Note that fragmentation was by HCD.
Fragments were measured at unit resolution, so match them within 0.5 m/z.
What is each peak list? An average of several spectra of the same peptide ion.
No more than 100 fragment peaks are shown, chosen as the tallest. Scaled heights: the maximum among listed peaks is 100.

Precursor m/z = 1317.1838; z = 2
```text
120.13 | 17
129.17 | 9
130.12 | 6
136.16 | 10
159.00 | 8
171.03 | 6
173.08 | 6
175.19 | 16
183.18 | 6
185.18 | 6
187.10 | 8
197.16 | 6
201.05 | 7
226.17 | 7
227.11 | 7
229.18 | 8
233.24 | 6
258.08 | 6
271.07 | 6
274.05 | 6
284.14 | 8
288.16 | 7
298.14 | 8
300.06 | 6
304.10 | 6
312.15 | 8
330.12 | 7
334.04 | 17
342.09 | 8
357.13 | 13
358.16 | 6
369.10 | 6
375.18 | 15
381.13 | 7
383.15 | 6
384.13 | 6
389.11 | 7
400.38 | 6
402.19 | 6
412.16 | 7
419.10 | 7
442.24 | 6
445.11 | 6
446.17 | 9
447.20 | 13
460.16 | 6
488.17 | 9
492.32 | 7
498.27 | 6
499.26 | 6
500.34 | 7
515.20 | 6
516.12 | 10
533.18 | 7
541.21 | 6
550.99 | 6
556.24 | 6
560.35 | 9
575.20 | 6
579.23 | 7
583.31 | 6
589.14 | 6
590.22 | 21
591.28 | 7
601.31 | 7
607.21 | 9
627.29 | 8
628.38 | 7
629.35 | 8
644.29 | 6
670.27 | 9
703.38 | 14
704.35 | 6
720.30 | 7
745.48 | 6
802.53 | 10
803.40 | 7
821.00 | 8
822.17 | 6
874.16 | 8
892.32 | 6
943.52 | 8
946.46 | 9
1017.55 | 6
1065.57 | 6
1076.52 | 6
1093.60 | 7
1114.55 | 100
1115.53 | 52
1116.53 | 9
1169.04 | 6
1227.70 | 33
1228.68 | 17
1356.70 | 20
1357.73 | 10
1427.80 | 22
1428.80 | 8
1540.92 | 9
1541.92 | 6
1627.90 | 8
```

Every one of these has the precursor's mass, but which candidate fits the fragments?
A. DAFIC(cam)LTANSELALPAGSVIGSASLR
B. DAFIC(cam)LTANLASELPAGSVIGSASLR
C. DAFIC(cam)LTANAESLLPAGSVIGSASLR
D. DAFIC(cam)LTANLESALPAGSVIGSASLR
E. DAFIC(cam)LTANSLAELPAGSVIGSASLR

Final answer: E, DAFIC(cam)LTANSLAELPAGSVIGSASLR. A count of matched b and y ions gives 22 for A, 22 for B, 22 for C, 21 for D and 24 for E.

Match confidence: 0.99
Marked peaks: 120.13 imm. F; 159.00 a2; 175.19 y1; 187.10 b2; 271.07 y2-NH3; 288.16 y2; 334.04 b3; 357.13 y3-H2O; 375.18 y3; 419.10 a4; 446.17 y4; 447.20 b4; 515.20 y5-H2O; 533.18 y5; 579.23 a5; 589.14 b5-H2O; 590.22 y6; 591.28 y6 M+1; 607.21 b5; 703.38 y7; 704.35 y7 M+1; 720.30 b6; 802.53 y8; 892.32 b8; 946.46 y10; 1017.55 y11; 1076.52 b10-NH3; 1093.60 b10; 1114.55 y12; 1115.53 y12 M+1; 1227.70 y13; 1228.68 y13 M+1; 1356.70 y14; 1357.73 y14 M+1; 1427.80 y15; 1428.80 y15 M+1; 1540.92 y16; 1541.92 y16 M+1; 1627.90 y17